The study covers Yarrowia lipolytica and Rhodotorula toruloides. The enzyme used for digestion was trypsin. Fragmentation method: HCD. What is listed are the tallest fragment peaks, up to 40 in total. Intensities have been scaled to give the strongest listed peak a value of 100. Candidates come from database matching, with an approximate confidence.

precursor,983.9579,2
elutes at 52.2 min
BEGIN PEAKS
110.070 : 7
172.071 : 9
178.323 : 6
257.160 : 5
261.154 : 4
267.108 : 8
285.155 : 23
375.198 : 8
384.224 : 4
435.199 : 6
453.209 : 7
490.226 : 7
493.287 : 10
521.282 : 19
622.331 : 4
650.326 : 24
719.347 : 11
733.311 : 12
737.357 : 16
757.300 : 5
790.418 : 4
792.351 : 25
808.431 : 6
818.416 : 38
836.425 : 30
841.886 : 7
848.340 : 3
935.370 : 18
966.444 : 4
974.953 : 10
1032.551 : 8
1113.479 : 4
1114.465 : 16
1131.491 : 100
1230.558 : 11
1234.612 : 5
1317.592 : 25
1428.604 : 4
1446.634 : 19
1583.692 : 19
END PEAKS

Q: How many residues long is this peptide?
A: Residue count: 18.

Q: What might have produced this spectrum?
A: GNIVHESVPVSDNEDNNK
Match probability: 0.99

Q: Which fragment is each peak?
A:
1131.491 y10+
818.416 b8-H2O+
836.425 b8+
1317.592 y12+
792.351 y14++
650.326 b6+
285.155 b3+
1446.634 y13+
1583.692 y14+
521.282 b5+
935.370 y8+
1114.465 y10-NH3+
737.357 b7+
733.311 y6+
719.347 b7-H2O+
1230.558 y11+
974.953 prec-H2O++
493.287 a5+
172.071 b2+
267.108 int HE
375.198 y3+
1032.551 b10+
490.226 y4+
110.070 imm H
841.886 y15++
453.209 int VHES
808.431 a8+
257.160 a3+
1234.612 b12+
261.154 y2+
384.224 b4+
1113.479 y10-H2O+
622.331 a6+
848.340 y7+

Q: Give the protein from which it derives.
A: serine--tRNA ligase (RHTO0S_05e07316g, A0A061B197, Rhodotorula toruloides), residues 120 to 137; number of other genes with the same peptide: 2.

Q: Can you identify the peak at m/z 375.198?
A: You are looking at y3+ at m/z 375.198, which corresponds to the last 3 residues (NNK), charge 1+.

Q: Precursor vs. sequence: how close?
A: The theoretical m/z is 983.9587, which gives an error of -0.8 ppm.